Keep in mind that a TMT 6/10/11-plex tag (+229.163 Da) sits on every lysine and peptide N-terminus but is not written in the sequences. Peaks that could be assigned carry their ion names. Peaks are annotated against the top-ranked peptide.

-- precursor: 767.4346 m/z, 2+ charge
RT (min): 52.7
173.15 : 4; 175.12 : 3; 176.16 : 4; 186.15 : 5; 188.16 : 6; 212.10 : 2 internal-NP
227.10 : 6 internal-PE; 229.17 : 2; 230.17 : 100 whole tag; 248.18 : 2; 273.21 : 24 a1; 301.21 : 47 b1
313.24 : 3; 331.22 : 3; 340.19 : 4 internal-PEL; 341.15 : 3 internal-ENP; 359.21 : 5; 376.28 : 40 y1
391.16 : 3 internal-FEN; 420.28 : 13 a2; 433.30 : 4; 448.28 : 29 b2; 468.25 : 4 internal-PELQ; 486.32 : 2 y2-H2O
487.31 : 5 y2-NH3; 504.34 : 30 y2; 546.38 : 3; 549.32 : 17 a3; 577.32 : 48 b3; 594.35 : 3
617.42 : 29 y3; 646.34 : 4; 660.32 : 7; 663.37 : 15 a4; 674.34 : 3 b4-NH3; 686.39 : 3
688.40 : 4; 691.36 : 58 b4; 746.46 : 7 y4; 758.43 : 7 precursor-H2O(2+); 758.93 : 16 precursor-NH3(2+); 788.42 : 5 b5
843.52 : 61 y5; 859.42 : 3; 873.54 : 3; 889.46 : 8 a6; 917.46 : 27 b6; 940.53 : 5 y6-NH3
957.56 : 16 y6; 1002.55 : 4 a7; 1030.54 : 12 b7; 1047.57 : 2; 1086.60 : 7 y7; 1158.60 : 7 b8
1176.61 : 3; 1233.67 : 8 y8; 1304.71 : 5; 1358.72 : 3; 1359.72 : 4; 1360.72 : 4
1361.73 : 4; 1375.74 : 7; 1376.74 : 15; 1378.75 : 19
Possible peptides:
1. AFENPELQK | very strong
Modifications: only the fixed ones
Formula: C64[13C]8H114N14[15N]2O20
Calculated monoisotopic mass: 1532.8604 Da
Mass error: -3.8 ppm
Matched intensity: 83%
Bond coverage: 8 of 8
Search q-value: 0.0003
Neutral mass: 1532.855 Da
Residues the ladder does not order: none
Likely co-fragmented peptide: EWDAQQLGK/2 at m/z 766.93, with y2 433.30, y3 546.38, b3 660.32, b5 859.42, y6 873.54

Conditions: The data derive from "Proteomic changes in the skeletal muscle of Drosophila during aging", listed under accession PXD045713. Sample organism: Drosophila melanogaster. Recorded for this sample: run type: fraction series; strain: w1118; material: thorax (skeletal muscle), male; mixed conditions: age 1 week and 8 weeks; fraction: 15. Digestion of the proteins employed trypsin. The measurements used Orbitrap Fusion as the mass spectrometer and HCD for fragmentation.